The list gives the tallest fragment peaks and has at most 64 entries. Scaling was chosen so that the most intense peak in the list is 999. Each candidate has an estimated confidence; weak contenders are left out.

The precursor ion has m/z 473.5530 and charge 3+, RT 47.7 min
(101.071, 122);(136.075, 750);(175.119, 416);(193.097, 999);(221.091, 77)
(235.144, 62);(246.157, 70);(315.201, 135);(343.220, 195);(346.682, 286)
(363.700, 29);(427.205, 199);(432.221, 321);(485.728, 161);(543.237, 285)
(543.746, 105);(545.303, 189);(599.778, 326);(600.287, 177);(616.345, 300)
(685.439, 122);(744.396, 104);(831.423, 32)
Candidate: GYLDYDHKHDR (almost certain, 99%)
Precursor error: -0.2 ppm
Bonds covered: 6 of 10
Protein: Peptide chain release factor 2 (prfB, A0A140FW22)
Position in protein: 22-32
Organism: Pseudomonas putida
Fragment annotation:
a2 193.10
immonium Y 136.08
y1 175.12
y9++ 599.78
y5++ 346.68
y8++ 543.24
y3 427.21
y7++ 485.73
b2 221.09
Likely interfering peptide: LSQAIGEAR (2+), giving y2 246.16, y4 432.22, y5 545.30, y7 744.40, y8 831.42

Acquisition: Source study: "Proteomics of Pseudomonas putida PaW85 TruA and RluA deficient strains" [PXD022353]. Taxonomy: Pseudomonas putida KT2440. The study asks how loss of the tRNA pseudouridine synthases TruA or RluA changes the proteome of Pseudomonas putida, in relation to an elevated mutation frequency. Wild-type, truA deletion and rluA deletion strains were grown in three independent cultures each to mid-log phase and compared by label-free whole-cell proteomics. Recorded for this sample: strain: PaW85 (KT2440 isogenic); material: whole cells; genotype: wild type; medium: M9 glucose + casamino acids; time: mid-log phase. Protein cleavage by trypsin. These spectra were measured on LTQ Orbitrap XL.